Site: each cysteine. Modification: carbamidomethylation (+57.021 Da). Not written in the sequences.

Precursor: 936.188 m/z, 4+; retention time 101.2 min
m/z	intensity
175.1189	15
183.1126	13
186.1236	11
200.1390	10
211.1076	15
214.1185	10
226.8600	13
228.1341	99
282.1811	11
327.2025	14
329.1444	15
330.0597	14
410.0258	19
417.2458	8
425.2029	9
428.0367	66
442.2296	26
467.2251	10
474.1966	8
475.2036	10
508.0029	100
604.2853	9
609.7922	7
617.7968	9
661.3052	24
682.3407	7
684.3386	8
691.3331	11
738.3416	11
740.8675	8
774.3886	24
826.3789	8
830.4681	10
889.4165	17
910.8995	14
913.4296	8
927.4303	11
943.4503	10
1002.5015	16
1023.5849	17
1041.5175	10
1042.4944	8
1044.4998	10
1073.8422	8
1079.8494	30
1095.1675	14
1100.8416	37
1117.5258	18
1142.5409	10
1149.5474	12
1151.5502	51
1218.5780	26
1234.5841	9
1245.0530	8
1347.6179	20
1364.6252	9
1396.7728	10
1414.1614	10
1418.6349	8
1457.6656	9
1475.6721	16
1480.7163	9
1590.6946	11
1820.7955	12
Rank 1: INVDPGTMSPIQHGEVFVTEDGAETDLDLGHYER
Assignment confidence: firm
Modifications: none; Calculated mass: 3740.7264 Da; Explained intensity: 48%; Source protein: CTP synthase (pyrG, P0A7E7); Residues: 45-78; Organism: Escherichia coli; Cleavage: one end was not made by the enzyme
Matched peaks:
- 175.12: y1
- 186.12: int. NV-28
- 200.14: a2
- 211.11: b2-17
- 214.12: int. NV
- 228.13: b2
- 327.20: b3
- 329.14: int. NVD
- 425.20: b4-17
- 442.23: b4
- 467.23: y3
- 604.29: y4
- 609.79: y10^2
- 661.31: y5
- 738.34: y13^2
- 774.39: y6
- 889.42: y7
- 910.90: y16^2
- 1002.50: y8
- 1100.84: y30^3
- 1117.53: y9
- 1218.58: y10
- 1245.05: y22^2
- 1347.62: y11
- 1414.16: y25^2
- 1457.67: y26^2
- 1475.67: y13
- 1590.69: y14
- 1820.80: y16

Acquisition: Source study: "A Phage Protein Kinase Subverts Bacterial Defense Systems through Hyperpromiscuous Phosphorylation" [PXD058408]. Origin (species): Escherichia coli. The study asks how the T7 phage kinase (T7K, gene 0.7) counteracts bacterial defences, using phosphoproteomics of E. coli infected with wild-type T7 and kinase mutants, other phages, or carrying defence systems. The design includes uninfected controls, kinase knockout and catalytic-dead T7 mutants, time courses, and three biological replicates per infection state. Sample details: material: cells. Protease: trypsin. Precursor fragmentation: HCD.